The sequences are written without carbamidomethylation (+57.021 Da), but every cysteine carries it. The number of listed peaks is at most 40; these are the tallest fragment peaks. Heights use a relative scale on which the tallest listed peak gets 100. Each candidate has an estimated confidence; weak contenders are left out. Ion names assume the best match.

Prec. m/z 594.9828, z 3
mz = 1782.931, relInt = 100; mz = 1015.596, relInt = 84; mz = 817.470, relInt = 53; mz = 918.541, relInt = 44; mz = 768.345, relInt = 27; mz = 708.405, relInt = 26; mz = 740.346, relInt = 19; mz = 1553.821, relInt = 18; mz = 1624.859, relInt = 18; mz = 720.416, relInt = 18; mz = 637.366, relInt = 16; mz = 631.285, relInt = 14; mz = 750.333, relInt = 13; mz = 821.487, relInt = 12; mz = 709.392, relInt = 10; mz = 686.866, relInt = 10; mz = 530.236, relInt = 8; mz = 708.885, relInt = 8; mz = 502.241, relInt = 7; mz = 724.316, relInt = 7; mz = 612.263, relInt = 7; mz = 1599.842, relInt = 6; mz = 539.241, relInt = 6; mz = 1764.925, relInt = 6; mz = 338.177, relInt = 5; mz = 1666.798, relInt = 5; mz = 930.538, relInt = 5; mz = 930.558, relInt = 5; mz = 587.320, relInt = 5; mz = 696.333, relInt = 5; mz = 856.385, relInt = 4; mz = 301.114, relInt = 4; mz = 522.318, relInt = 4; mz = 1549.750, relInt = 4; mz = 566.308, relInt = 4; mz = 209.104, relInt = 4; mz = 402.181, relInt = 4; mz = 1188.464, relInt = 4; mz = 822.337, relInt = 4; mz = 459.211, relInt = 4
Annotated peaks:
y5 637.366
y6 +A 708.405
y7 +L 821.487
y8 +P 918.541
y9 +P 1015.596
y12++ +YTH 708.885
y13 +H 1553.821
y14 +A 1624.859
b5 530.236
b6 +T 631.285
b7 +H 768.345
b7-H2O 750.333
a5 502.241
a7 740.346
parent 1782.931
int AH 209.104
y12++ iso1 709.392
Shortlist:
- SAAHYTHPPLASIVYR (prob. 0.99)
Modified residues: none | Molecular formula: C82H123N23O22 | Calculated monoisotopic mass: 1781.9213 Da | Mass error: +3.0 ppm | Bond coverage: 10 of 15 | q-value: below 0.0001 | Observed mass: 1781.927 Da

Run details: The origin of the sample is Adineta vaga. Sample details: material: whole animal soluble protein extract. Proteolysis: trypsin. Data were collected on timsTOF Pro.